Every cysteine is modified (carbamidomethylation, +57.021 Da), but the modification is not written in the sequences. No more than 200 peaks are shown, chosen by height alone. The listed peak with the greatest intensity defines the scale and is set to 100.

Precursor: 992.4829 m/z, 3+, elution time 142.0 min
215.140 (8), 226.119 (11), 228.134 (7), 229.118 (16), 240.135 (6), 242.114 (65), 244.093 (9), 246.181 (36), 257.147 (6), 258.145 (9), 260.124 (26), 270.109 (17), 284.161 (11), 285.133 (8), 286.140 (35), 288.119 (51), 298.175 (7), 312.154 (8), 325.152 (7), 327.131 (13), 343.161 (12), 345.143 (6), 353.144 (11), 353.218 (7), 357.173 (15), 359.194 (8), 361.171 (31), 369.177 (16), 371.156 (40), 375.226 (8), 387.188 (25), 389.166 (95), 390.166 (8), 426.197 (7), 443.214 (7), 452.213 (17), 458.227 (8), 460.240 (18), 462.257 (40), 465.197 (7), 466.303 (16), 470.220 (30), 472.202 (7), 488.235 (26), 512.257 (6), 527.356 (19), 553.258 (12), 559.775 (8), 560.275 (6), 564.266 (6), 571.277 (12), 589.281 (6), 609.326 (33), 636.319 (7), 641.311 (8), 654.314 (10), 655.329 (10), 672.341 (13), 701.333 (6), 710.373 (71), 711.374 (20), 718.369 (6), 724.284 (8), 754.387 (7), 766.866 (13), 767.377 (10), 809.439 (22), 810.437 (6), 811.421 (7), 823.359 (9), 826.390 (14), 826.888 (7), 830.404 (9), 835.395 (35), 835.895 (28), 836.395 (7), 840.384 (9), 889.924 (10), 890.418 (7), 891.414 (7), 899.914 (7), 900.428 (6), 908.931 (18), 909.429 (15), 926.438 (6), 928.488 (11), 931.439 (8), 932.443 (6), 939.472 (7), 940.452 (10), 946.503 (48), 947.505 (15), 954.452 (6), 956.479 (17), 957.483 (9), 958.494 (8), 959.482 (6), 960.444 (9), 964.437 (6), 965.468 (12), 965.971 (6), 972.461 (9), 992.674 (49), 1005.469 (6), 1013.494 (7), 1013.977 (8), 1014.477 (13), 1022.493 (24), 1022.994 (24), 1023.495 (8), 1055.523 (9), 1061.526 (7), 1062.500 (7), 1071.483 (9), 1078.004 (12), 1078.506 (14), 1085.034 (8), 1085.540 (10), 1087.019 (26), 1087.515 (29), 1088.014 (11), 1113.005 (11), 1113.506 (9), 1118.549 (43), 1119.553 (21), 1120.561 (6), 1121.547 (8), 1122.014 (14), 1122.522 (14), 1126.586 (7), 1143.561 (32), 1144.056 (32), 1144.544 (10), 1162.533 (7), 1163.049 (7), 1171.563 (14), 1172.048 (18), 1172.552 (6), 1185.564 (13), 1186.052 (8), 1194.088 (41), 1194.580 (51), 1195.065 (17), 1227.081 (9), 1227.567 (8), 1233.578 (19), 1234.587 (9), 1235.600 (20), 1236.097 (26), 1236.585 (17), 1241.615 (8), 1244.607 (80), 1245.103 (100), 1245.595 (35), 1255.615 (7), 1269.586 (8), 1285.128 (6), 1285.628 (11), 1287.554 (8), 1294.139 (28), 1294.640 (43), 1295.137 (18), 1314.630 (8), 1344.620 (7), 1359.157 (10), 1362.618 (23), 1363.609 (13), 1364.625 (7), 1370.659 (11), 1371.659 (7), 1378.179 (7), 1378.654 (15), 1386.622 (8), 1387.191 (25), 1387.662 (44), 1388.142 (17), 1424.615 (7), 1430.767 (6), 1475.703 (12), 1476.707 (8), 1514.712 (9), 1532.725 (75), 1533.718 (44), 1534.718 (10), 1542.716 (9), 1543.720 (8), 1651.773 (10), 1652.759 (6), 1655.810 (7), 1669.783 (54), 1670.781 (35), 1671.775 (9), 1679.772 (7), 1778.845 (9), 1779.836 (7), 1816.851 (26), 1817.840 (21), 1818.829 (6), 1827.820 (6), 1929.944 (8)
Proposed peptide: TTGEVTTLENLFHGLEDGDHVTFSEVK, probability 99%
Modifications: none | Formula: C130H199N33O47 | Intensity explained: 68% | Bonds covered: 23 of 26 | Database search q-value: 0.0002 | Taxon: Caenorhabditis elegans | Residues the ladder does not order: T1-G3, V26-K27
Annotated peaks:
y2 246.181
y3 375.226
y4 462.257
y5 609.326
y6 710.373
y7 809.439
y8 946.503
y9 1061.526
y10 1118.549
y10²⁺ 559.775
y11 1233.578
y12 1362.618
y13 1475.703
y14 1532.725
y14²⁺ 766.866
y15 1669.783
y15²⁺ 835.395
y16 1816.851
y16²⁺ 908.931
y17 1929.944
y17²⁺ 965.468
y18²⁺ 1022.493
y19²⁺ 1087.019
y20²⁺ 1143.561
y21²⁺ 1194.088
y22²⁺ 1244.607
y23²⁺ 1294.139
b3 260.124
b4 389.166
b5 488.235
b6 589.281
y8-H2O 928.488
y12-H2O 1344.620
y14-H2O 1514.712
y15-H2O 1651.773
y15-H2O²⁺ 826.390
y18-H2O²⁺ 1013.494
y18-NH3²⁺ 1013.977
y19-H2O²⁺ 1078.004
y21-NH3²⁺ 1185.564
y22-H2O²⁺ 1235.600
y23-H2O²⁺ 1285.128
y23-NH3²⁺ 1285.628
y25-NH3²⁺ 1378.654
b3-H2O 242.114
b4-H2O 371.156
b5-H2O 470.220
b6-H2O 571.277
a4 361.171
a5 460.240
internal-TL 215.140
internal-NL 228.134
internal-EV 229.118
internal-EN 244.093
internal-TGE-H2O 270.109
internal-FH 285.133
internal-GEV 286.140
internal-TGE 288.119
internal-TGEV 387.188
internal-TLEN 458.227
internal-TFSE 465.197
b4 M+1 390.166
y10²⁺ M+1 560.275
y6 M+1 711.374
y7 M+1 810.437
y15-H2O²⁺ M+1 826.888
y15²⁺ M+1 835.895
y15²⁺ M+2 836.395
y16²⁺ M+1 909.429
y8 M+1 947.505
y17²⁺ M+1 965.971
y18-NH3²⁺ M+1 1014.477
y18²⁺ M+1 1022.994
y18²⁺ M+2 1023.495
y19-H2O²⁺ M+1 1078.506
y19²⁺ M+1 1087.515
y19²⁺ M+2 1088.014
y10 M+1 1119.553
y10 M+2 1120.561
y20²⁺ M+1 1144.056
y21²⁺ M+1 1194.580
y11 M+1 1234.587
y22-H2O²⁺ M+1 1236.097
y22²⁺ M+1 1245.103
y22²⁺ M+2 1245.595
y23²⁺ M+1 1294.640
y23²⁺ M+2 1295.137
y13 M+1 1476.707
y14 M+1 1533.718
y14 M+2 1534.718
y15 M+1 1670.781
y15 M+2 1671.775
y16 M+1 1817.840
y16 M+2 1818.829

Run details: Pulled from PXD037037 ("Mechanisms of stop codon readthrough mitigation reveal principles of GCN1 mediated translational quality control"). Species listed for the study: Caenorhabditis elegans and Homo sapiens. The peptides come from proteins digested with trypsin. The peptide ions were fragmented by HCD; the mass spectrometer was Q Exactive HF.